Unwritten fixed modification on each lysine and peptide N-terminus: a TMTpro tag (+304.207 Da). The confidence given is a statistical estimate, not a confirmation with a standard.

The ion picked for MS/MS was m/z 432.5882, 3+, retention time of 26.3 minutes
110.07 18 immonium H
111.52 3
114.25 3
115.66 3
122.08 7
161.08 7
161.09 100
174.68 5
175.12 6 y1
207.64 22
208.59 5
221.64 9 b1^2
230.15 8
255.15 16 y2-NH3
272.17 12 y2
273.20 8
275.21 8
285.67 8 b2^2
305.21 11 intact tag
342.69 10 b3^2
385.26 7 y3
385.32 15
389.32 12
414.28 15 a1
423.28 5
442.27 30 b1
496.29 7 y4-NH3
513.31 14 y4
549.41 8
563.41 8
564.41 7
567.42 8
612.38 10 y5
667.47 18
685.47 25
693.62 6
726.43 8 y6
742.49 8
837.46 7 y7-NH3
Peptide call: HQNVQLPR [very strong, 99%]
Modifications: only the fixed ones; Monoisotopic mass: 1294.7431 Da; Matched intensity: 39%; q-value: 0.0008; Source protein: Polypyrimidine tract-binding protein 1 (PTBP1, P26599); Organism: Homo sapiens; Order not fixed by the main ion series: none

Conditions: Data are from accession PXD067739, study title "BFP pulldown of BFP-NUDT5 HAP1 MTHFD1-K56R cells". The sample was prepared from Homo sapiens. The study looks for proteins that interact with NUDT5 by pulling down BFP-tagged NUDT5 from HAP1 cells carrying the MTHFD1 K56R mutation. Cells were grown in full IMDM, IMDM with dialysed FBS, or dialysed medium with adenosine; a catalytically inactive NUDT5 E112Q variant was also tested, and NUDT5 knockout cells served as control. Samples were in duplicate and multiplexed with TMT. Sample details: strain: HAP1; material: cells; genotype: MTHFD1 K56R; extract: BFP pulldown. Proteins were cut into peptides with trypsin. Instrument: Orbitrap Fusion Lumos (fragmentation by HCD).